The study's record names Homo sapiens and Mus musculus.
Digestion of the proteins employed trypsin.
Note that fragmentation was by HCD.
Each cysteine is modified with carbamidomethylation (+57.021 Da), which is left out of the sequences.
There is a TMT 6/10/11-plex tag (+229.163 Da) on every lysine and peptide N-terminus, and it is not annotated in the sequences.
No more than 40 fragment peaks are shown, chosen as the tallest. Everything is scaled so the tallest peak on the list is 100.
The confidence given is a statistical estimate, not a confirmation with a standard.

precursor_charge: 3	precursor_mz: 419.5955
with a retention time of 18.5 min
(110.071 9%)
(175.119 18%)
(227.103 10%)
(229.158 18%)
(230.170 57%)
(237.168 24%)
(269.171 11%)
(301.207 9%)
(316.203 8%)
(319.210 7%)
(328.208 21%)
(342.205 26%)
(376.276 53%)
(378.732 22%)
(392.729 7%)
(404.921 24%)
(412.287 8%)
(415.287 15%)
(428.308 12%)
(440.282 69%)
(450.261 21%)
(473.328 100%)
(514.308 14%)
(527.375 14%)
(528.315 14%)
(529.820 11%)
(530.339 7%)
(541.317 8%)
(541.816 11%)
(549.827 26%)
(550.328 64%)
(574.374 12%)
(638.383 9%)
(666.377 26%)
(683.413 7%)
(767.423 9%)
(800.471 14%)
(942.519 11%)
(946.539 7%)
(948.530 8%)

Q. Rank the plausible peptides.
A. ARPETPK
Estimated confidence: almost certain

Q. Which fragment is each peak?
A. y1 = 376.28, y2 = 473.33, y2^2+ = 237.17, y3 = 574.37, y5 = 800.47, b1 = 301.21, b2^2+ = 229.16, b4^2+ = 342.21, b5^2+ = 392.73, b2-NH3 = 440.28, b3-NH3^2+ = 269.17, b4-NH3 = 666.38, b5-NH3 = 767.42, internal PE = 227.10, whole tag = 230.17

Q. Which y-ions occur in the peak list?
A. y1, y2, y3 and y5.

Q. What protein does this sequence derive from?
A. Nipped-B-like protein (Nipbl, Q6KCD5, Mus musculus), residues 698 to 704.

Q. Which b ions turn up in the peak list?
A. b1, b2, b4 and b5.